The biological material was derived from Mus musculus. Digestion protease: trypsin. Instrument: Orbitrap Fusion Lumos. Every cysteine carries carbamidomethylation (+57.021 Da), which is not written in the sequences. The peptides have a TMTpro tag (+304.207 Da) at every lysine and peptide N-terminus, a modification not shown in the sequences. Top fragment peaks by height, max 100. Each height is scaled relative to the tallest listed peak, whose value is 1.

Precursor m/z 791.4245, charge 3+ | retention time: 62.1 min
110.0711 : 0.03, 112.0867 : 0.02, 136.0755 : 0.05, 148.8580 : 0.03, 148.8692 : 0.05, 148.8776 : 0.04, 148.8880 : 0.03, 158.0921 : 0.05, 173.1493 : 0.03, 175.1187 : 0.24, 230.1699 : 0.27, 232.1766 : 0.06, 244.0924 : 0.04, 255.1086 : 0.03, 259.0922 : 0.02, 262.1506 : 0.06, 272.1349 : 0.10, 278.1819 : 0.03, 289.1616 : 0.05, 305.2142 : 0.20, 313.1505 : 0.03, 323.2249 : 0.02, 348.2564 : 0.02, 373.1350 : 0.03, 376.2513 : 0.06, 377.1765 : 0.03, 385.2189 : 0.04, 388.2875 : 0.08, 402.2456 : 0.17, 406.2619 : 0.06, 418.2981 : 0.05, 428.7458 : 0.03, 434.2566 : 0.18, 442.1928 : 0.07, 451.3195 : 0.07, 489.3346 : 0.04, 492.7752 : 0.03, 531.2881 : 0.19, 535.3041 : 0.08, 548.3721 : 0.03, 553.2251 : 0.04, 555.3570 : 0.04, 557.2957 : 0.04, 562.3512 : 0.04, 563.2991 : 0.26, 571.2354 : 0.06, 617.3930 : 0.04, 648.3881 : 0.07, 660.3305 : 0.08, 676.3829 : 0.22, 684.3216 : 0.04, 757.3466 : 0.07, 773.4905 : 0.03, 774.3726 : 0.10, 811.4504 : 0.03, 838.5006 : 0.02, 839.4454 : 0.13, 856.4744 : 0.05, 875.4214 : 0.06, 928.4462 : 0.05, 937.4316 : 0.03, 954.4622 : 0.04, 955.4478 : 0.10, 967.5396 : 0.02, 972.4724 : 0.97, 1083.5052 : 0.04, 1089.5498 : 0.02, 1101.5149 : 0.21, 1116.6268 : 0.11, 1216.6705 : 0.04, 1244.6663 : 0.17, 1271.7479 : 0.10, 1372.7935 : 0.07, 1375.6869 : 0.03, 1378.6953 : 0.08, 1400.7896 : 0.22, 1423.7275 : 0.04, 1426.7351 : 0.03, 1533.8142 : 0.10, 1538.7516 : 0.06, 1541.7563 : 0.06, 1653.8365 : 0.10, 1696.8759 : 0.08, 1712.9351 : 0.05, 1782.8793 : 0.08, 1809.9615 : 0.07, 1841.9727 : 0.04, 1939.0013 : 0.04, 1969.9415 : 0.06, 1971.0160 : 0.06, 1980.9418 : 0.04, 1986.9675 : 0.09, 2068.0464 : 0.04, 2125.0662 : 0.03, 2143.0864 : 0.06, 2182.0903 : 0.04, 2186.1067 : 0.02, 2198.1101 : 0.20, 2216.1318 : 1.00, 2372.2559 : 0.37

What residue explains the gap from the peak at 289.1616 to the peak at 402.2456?
Gap of 113.0840 observed, consistent with residue mass 113.0841 for leucine or isoleucine (L/I).

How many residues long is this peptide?
Peptide length = 14 residues.

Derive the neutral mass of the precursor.
That works out to 2371.252 Da: (m/z − 1.00728) × 3.

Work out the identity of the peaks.
175.12: y1, 289.16: y2, 402.25: y3, 531.29: y4, 660.33: y5, 774.37: y6, 875.42: y7, 972.47: y8, 1101.51: y9, 1533.81: y10, 1696.88: y11, 1809.96: y12, 1939.00: y13, 434.26: b1, 563.30: b2, 676.38: b3, 839.45: b4, 1271.75: b5, 1400.79: b6, 1712.94: b9, 1841.97: b10, 1971.02: b11, 158.09: y1-NH3, 272.13: y2-NH3, 385.22: y3-NH3, 757.35: y6-NH3, 954.46: y8-H2O, 955.45: y8-NH3, 1083.51: y9-H2O, 406.26: a1, 535.30: a2, 648.39: a3, 811.45: a4, 1372.79: a6, 2372.26: parent, 244.09: internal NE, 259.09: internal EE, 313.15: internal PTN, 373.14: internal NEE, 442.19: internal EPTN, 562.35: internal KE, 571.24: internal PTNEE, 684.32: internal PTNEEL, 838.50: internal ELYK, 112.09: imm. R-NH3, 136.08: imm. Y, 305.21: intact tag

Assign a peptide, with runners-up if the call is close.
EELYKEPTNEELNR - 99%

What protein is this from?
Nucleolar protein 6 (Nol6, Q8R5K4), residues 67 to 80.

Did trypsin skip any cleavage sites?
missed=1; after K5.